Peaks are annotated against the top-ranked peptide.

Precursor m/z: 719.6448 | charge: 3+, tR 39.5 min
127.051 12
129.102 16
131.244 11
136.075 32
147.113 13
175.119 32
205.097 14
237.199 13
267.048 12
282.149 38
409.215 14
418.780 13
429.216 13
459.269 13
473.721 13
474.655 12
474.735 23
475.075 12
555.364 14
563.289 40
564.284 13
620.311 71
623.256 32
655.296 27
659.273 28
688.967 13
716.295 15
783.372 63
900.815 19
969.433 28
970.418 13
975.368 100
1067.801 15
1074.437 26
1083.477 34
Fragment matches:
175.119: y1 +R
409.215: y3 +AY
563.289: y5 +PG
282.149: y5++
620.311: y6 +G
783.372: y7 +Y
969.433: y9 +GE
1083.477: y10 +N
429.216: b4
659.273: b6 +DD
716.295: b7 +G
975.368: b10 +SGD
1074.437: b11 +V
623.256: b13++ +NG
136.075: immonium Y
Proposed sequence: RGSQDDGSGDVNGEYGPGAYR 99%
Modifications: none | Formula: C87H129N29O36 | Calculated monoisotopic mass: 2155.9155 Da | Share of listed intensity explained: 66% | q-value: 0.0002 | Taxon: Marchantia polymorpha | Precursor neutral mass: 2155.913 Da

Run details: The sample analysed here came from Marchantia polymorpha. Sample details: run type: fraction series; material: thallus with rhizoids; pooled conditions: Tak-1, Tak-2, Mpfer-1, Mpmri-1; extract: strong cation exchange fractionation; fraction: SCX fraction 7. Protease: trypsin. MS instrument: Q Exactive Plus | fragmentation: HCD.